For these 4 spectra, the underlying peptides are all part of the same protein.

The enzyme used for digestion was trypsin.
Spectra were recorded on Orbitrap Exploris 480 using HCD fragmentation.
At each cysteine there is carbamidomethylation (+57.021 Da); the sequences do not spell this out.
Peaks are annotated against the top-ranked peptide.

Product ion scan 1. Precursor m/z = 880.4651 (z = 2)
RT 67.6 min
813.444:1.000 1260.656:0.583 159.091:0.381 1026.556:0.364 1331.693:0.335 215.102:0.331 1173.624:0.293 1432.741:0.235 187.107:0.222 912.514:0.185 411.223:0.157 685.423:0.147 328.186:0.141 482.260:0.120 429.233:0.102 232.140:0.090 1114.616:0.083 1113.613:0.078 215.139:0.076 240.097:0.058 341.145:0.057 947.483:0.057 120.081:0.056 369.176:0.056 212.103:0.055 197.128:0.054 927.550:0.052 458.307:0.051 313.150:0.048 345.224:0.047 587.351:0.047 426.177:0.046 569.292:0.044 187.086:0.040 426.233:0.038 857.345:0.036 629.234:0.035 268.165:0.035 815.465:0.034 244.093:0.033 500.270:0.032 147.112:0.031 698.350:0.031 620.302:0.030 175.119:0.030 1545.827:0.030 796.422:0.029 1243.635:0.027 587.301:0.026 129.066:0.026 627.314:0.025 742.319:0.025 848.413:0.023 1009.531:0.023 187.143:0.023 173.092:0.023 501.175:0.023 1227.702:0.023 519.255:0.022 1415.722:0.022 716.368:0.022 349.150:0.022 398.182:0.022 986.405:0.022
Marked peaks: 120.08 [imm(F)]; 173.09 [int(TA)]; 175.12 [y1]; 187.11 [a2]; 187.14 [int(LT-CO)]; 197.13 [int(VP)]; 215.10 [b2]; 215.14 [int(LT)]; 232.14 [y2]; 328.19 [b3]; 345.22 [y3]; 349.15 [int(SFN)]; 411.22 [b4-H2O]; 429.23 [b4]; 458.31 [y4]; 482.26 [b5-H2O]; 500.27 [b5]; 569.29 [b6-H2O]; 587.30 [b6]; 587.35 [y5]; 796.42 [y7-NH3]; 813.44 [y7]; 848.41 [b8]; 912.51 [y8]; 947.48 [b9]; 1009.53 [y9-NH3]; 1026.56 [y9]; 1173.62 [y10]; 1243.64 [y11-NH3]; 1260.66 [y11]; 1331.69 [y12]; 1432.74 [y13]; 1545.83 [y14]
Leading candidate: DVLTASFNVPEELLGR
Certainty: 99%
Competing matches: none found

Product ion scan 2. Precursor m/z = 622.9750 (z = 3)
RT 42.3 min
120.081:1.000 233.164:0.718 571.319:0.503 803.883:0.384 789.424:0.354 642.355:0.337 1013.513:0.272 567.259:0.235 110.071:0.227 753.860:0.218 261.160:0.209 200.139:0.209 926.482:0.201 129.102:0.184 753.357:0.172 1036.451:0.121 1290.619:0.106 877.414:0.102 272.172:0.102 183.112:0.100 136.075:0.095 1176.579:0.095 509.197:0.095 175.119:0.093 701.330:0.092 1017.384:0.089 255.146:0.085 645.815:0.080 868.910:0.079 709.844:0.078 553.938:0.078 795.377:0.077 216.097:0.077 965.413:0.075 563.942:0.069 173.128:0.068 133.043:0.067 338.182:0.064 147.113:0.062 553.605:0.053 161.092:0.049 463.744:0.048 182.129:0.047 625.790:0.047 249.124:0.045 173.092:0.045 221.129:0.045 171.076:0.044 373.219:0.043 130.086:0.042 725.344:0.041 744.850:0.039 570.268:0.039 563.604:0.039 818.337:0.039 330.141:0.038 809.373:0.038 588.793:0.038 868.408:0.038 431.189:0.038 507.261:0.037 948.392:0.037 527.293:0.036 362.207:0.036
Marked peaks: 110.07 [imm(H)]; 120.08 [imm(F)]; 136.08 [imm(Y)]; 175.12 [y1]; 216.10 [int(SQ)]; 221.13 [int(FT-CO)]; 233.16 [a2]; 249.12 [int(FT)]; 255.15 [y2-NH3]; 261.16 [b2]; 272.17 [y2]; 330.14 [int(SQN)]; 362.21 [b3]; 373.22 [y3]; 431.19 [int(TSQN)]; 463.74 [y8++]; 507.26 [y9++]; 571.32 [y5]; 588.79 [y10++]; 642.36 [y6]; 645.82 [y11++]; 701.33 [y12-NH3++]; 709.84 [y12++]; 744.85 [y13-NH3++]; 753.36 [y13++]; 753.86 [y13++ isotope]; 789.42 [y7]; 795.38 [y14-NH3++]; 803.88 [y14++]; 868.41 [y15-H2O++]; 868.91 [y15-NH3++]; 877.41 [y15++]; 926.48 [y8]; 1013.51 [y9]; 1176.58 [y10]; 1290.62 [y11]
Leading candidate: LFTSQNYSHFAPTTPR
Certainty: 99%
Competing matches: none found

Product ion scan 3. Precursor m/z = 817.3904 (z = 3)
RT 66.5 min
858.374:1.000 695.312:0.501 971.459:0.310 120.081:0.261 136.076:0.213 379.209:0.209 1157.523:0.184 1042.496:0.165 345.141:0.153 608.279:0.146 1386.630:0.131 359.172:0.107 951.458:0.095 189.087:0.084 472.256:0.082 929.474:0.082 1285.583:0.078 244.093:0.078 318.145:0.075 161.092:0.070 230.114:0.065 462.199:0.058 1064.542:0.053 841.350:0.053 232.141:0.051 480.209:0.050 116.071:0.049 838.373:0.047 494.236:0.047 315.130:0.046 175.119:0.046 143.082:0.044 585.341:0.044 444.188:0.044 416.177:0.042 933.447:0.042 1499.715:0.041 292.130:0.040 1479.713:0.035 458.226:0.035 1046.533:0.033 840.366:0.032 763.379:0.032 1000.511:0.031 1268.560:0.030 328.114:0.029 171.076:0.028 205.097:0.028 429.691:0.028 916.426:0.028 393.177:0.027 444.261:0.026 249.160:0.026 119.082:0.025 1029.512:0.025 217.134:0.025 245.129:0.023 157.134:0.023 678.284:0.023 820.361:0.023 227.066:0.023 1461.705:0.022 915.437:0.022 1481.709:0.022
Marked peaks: 120.08 [imm(F)]; 136.08 [imm(Y)]; 161.09 [a2]; 171.08 [b2-H2O]; 175.12 [y1]; 189.09 [b2]; 205.10 [int(FG)]; 217.13 [int(PF-CO)]; 230.11 [int(TQ)]; 232.14 [y2]; 244.09 [int(QD)]; 245.13 [int(PF)]; 292.13 [int(FGS)]; 315.13 [int(QDA)]; 318.15 [b3-H2O]; 345.14 [int(TQD)]; 359.17 [int(PFN)]; 379.21 [y3]; 393.18 [b4]; 416.18 [int(TQDA)]; 429.69 [y7++]; 458.23 [int(LTQD)]; 462.20 [b5-H2O]; 472.26 [int(PFNL)]; 480.21 [b5]; 494.24 [y4]; 585.34 [int(PFNLL)]; 608.28 [y5]; 678.28 [y6-NH3]; 695.31 [y6]; 820.36 [b8-H2O]; 838.37 [b8]; 840.37 [y7-H2O]; 841.35 [y7-NH3]; 858.37 [y7]; 933.45 [b9-H2O]; 951.46 [b9]; 971.46 [y8]; 1042.50 [y9]; 1046.53 [b10-H2O]; 1064.54 [b10]; 1157.52 [y10]; 1268.56 [y11-NH3]; 1285.58 [y11]; 1386.63 [y12]; 1461.71 [b14-H2O]; 1479.71 [b14]; 1481.71 [y13-H2O]; 1499.72 [y13]
Leading candidate: STFGSPFNLLTQDAIYSNDFGR
Certainty: 99%
Competing matches: none found

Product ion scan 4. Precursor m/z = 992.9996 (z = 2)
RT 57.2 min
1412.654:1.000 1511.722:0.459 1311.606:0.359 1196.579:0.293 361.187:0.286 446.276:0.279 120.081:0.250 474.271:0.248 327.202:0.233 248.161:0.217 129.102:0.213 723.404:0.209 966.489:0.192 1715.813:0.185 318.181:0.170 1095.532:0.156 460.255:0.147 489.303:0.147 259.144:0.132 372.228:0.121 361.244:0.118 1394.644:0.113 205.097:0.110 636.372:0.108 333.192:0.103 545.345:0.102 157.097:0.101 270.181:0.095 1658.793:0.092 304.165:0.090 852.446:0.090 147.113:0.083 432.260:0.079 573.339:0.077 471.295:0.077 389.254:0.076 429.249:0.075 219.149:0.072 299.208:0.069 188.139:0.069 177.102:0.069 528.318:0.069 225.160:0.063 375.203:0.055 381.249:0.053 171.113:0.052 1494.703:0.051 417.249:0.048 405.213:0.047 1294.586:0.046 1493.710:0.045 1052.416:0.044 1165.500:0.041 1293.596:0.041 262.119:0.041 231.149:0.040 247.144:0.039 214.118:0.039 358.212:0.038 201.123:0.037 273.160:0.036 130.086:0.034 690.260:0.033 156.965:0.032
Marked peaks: 120.08 [imm(F)]; 129.10 [a2]; 130.09 [y1-NH3]; 147.11 [y1]; 157.10 [b2]; 171.11 [int(IG)]; 177.10 [int(GF-CO)]; 201.12 [int(VT)]; 205.10 [int(GF)]; 219.15 [int(FV-CO)]; 247.14 [int(FV)]; 248.16 [y2]; 270.18 [b3]; 299.21 [a4]; 304.17 [int(GFV)]; 318.18 [int(IGF)]; 327.20 [b4]; 361.24 [y3]; 405.21 [int(GFVT)]; 417.25 [int(VIGF)]; 446.28 [a5]; 471.30 [y4-H2O]; 474.27 [b5]; 489.30 [y4]; 545.35 [a6]; 573.34 [b6]; 636.37 [y5]; 723.40 [y6]; 852.45 [y7]; 966.49 [y8]; 1095.53 [y9]; 1196.58 [y10]; 1293.60 [y11-H2O]; 1294.59 [y11-NH3]; 1311.61 [y11]; 1394.64 [y12-H2O]; 1412.65 [y12]; 1493.71 [y13-H2O]; 1494.70 [y13-NH3]; 1511.72 [y13]; 1658.79 [y14]; 1715.81 [y15]
Leading candidate: GVIGFVTDTENESFQITK
Certainty: 99%
Competing matches: none found

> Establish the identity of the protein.
BnaCnng28630D protein (BnaCnng28630D, A0A078J095, Brassica napus).

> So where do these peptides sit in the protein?
GVIGFVTDTENESFQITK (128-145), DVLTASFNVPEELLGR (204-219), STFGSPFNLLTQDAIYSNDFGR (268-289), LFTSQNYSHFAPTTPR (449-464).

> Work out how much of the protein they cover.
Coverage by residue: 72 of 484 (15%).